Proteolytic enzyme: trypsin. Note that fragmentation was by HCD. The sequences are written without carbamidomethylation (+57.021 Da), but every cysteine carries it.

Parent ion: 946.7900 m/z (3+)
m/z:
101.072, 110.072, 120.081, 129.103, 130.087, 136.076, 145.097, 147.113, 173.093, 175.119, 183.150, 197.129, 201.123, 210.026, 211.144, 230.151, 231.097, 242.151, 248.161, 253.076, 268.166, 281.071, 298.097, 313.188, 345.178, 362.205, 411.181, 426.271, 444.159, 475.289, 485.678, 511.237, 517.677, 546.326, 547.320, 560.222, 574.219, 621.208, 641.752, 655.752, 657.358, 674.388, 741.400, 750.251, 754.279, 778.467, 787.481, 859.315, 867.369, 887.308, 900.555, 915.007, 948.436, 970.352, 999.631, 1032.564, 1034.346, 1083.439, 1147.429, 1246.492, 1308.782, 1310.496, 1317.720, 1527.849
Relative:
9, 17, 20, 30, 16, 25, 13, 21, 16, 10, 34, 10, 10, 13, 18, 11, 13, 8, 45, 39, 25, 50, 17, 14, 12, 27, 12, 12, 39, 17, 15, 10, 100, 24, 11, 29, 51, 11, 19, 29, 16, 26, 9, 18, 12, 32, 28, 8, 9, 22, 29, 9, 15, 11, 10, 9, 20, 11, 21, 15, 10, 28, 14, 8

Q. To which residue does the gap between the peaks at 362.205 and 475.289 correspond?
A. That is a gap of 113.084, so it matches leucine or isoleucine (L/I) (residue mass 113.084).

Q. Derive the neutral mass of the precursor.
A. (m/z − 1.00728) × 3 = 2837.348 Da.

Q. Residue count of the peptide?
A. 24 residues in total.

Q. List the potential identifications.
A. CHPDQEHMIYPLGCTVLIQAINTK (probable, 90%)

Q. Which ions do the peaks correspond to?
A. [(147.113, "y1"), (248.161, "y2"), (362.205, "y3"), (475.289, "y4"), (546.326, "y5"), (674.388, "y6"), (900.555, "y8"), (999.631, "y9"), (1317.720, "y12"), (1527.849, "y14"), (298.097, "b2"), (129.103, "y1-H2O"), (130.087, "y1-NH3"), (230.151, "y2-H2O"), (345.178, "y3-NH3"), (173.093, "y3-NH3++"), (657.358, "y6-NH3"), (621.208, "b5-NH3"), (750.251, "b6-NH3"), (887.308, "b7-NH3"), (444.159, "b7-NH3++"), (268.166, "internal PLG"), (313.188, "internal IQA"), (426.271, "internal LIQA"), (511.237, "internal EHMI"), (101.072, "Q immonium"), (110.072, "H immonium"), (136.076, "Y immonium")]

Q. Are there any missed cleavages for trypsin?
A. Zero.

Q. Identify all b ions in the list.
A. b2.

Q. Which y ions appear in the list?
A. y1, y2, y3, y4, y5, y6, y8, y9, y12 and y14.

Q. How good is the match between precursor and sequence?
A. Calculation gives m/z 946.7960, hence an error of -6.4 ppm.